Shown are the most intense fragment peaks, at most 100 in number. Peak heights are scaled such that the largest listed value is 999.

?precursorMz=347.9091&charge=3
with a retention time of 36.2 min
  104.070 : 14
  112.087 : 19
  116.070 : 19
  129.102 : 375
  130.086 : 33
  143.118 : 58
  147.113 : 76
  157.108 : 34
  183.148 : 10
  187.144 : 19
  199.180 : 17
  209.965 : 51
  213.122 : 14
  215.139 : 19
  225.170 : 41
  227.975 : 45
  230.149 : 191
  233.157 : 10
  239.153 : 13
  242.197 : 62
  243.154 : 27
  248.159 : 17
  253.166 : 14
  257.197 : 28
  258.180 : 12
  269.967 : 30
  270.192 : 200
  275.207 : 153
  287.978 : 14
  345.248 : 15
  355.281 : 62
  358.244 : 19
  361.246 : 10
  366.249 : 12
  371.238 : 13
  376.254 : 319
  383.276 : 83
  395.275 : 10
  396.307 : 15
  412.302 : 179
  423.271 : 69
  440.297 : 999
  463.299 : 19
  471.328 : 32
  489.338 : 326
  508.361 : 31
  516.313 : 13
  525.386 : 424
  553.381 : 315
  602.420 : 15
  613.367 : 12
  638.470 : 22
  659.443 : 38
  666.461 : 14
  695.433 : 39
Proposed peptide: RLLGIITKK (high, 99%)
Modified residues: none
Share of listed intensity explained: 87%
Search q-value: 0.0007
Observed mass: 1040.705 Da
Labelled peaks: R-17 immonium at 112.09, y(1)-18 at 129.10, y(1)-17 at 130.09, y(1) at 147.11, int(IT-28) at 187.14, int(IT) at 215.14, int(TK) at 230.15, a(2) at 242.20, b(2)-17 at 253.17, y(2)-18 at 257.20, y(2)-17 at 258.18, b(2) at 270.19, y(2) at 275.21, a(3) at 355.28, y(3)-18 at 358.24, b(3)-17 at 366.25, y(3) at 376.25, b(3) at 383.28, a(4) at 412.30, b(4)-17 at 423.27, b(4) at 440.30, y(4)-18 at 471.33, y(4) at 489.34, a(5) at 525.39, b(5) at 553.38, y(5) at 602.42, a(6) at 638.47, y(6) at 659.44, b(6) at 666.46

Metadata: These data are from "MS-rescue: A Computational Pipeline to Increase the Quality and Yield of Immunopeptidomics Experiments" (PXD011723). This one is from Homo sapiens. Immunopeptidomics of the Jurkat T-cell leukemia line, in which HLA class I peptides were isolated after cell lysis with different detergents at concentrations above or below their critical micelle concentration. The data serve to test a computational pipeline that refines peptide-spectrum assignment using the HLA allele binding specificities of the cell line. Experimental condition: strain: Jurkat; material: cells; health: T-cell acute lymphoblastic leukemia; treatment: lysis with sodium deoxycholate; dose: 0.25% (w/v); extract: HLA class I immunoprecipitation (W6/32); fraction: pooled odd fractions. Undigested sample; no protease applied. Recorded on Orbitrap Fusion Lumos.